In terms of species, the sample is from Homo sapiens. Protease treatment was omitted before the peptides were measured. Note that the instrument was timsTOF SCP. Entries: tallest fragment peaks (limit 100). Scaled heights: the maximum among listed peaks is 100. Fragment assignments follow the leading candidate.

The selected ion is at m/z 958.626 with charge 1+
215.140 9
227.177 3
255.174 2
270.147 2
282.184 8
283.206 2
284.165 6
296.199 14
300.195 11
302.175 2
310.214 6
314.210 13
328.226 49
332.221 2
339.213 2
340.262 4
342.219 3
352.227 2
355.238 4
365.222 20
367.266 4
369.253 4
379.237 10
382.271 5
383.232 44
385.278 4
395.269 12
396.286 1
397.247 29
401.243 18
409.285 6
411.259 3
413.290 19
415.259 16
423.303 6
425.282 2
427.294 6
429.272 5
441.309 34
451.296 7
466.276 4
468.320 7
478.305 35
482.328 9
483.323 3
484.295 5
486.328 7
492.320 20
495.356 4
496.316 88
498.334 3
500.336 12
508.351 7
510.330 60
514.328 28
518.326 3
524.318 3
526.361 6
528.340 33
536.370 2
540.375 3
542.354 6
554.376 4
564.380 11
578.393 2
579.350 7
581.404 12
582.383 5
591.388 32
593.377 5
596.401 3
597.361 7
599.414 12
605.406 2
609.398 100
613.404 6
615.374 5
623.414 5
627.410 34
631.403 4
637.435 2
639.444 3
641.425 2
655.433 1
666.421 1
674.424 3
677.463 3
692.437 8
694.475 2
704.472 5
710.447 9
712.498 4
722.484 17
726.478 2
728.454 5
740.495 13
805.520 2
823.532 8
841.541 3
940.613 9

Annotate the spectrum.
- 332.221: y3 +LTV
- 518.326: y5 +SV
- 631.403: y6 +L
- 215.140: b2 +TL
- 328.226: b3 +I
- 441.309: b4 +L
- 528.340: b5 +S
- 627.410: b6 +V
- 740.495: b7 +L
- 841.541: b8 +T
- 314.210: y3-H2O
- 613.404: y6-H2O
- 726.478: y7-H2O
- 423.303: b4-H2O
- 510.330: b5-H2O
- 609.398: b6-H2O
- 722.484: b7-H2O
- 823.532: b8-H2O
- 599.414: a6
- 712.498: a7
- 940.613: precursor-H2O
- 282.184: int(LSV-H2O)
- 300.195: int(LSV)
- 340.262: int(LIL)
- 401.243: int(SVLT)
- 427.294: int(LILS)

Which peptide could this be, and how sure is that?
1. TLILSVLTV | fairly high